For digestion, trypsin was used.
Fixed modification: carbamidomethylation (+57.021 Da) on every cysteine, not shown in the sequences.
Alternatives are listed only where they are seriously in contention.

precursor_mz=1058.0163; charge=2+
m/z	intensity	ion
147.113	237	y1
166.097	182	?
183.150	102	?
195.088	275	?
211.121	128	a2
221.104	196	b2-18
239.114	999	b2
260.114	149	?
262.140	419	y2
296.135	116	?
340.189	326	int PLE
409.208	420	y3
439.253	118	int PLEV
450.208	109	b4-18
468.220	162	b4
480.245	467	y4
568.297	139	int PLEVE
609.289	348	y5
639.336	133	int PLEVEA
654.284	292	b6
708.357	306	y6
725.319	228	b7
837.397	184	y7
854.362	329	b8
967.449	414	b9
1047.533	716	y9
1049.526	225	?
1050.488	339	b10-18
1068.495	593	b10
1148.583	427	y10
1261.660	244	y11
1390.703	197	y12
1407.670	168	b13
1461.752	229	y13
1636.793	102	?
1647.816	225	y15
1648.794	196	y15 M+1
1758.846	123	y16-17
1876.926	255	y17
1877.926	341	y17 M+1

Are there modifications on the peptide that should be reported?
No.

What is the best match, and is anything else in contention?
1. HTTQGEAEITPLEVEAFDK [99%]

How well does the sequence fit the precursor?
Calculation gives m/z 1058.0157, hence an error of +0.6 ppm.

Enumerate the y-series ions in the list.
y1, y2, y3, y4, y5, y6, y7, y9, y10, y11, y12, y13, y15 and y17.